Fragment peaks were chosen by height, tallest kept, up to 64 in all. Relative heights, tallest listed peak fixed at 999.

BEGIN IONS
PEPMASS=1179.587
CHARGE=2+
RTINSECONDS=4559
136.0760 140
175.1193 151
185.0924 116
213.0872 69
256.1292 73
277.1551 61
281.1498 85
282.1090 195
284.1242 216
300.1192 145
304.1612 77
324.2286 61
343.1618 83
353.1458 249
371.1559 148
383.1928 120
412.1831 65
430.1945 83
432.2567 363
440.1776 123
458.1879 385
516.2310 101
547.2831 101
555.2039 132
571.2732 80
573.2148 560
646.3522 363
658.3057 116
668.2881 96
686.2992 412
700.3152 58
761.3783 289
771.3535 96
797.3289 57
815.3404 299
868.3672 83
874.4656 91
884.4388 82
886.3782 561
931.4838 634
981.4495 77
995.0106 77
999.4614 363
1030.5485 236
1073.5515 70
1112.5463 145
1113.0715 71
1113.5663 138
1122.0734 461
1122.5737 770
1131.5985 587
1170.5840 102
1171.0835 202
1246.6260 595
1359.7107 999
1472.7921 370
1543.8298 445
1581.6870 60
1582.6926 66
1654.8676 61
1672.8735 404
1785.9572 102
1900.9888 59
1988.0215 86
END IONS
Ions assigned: y_12+ (1359.7107) | y_21++ isotope (1122.5737) | y_8+ (931.4838) | y_11+ (1246.6260) | y_10+ (1131.5985) | b_9+ (886.3782) | b_6+ (573.2148) | y_21++ (1122.0734) | y_14+ (1543.8298) | b_7+ (686.2992) | y_15+ (1672.8735) | b_5+ (458.1879) | y_13+ (1472.7921) | y_3+ (432.2567) | y_5+ (646.3522) | b_10+ (999.4614) | b_8+ (815.3404) | y_6+ (761.3783) | b_4-H2O+ (353.1458) | y_9+ (1030.5485) | prec-NH3++ (1171.0835) | b_3-H2O+ (282.1090) | y_1+ (175.1193) | b_4+ (371.1559) | b_3+ (300.1192) | b_11+ (1112.5463) | y_21-NH3++ (1113.5663) | b_6-H2O+ (555.2039) | b_5-H2O+ (440.1776) | a_2+ (185.0924) | a_7+ (658.3057) | prec-H2O++ (1170.5840) | y_16+ (1785.9572) | y_4+ (547.2831) | b_7-H2O+ (668.2881) | y_7+ (874.4656) | y_18+ (1988.0215) | b_9-H2O+ (868.3672) | a_4+ (343.1618) | a_5+ (430.1945) | internal PSASDI (571.2732) | b_10-H2O+ (981.4495) | y_2+ (304.1612) | internal PSA (256.1292) | y_21-H2O++ (1113.0715) | y_20++ (1073.5515) | b_2+ (213.0872) | y_15-H2O+ (1654.8676) | y_17+ (1900.9888) | b_8-H2O+ (797.3289)
Top candidate: DPSASDIEAILDTVGIDVDKER
Confidence: firm, 99%
Modified residues: none; Calculated mass: 2357.1598 Da; Explained intensity: 91%; Bonds covered: 21 of 21; Protein: Large ribosomal subunit protein P2 (LOC116290375, A0A6P8HDX6)

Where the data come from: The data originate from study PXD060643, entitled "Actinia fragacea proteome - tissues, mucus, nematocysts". Origin (species): Actinia fragacea. Protease: trypsin. Acquired on Q Exactive HF with HCD.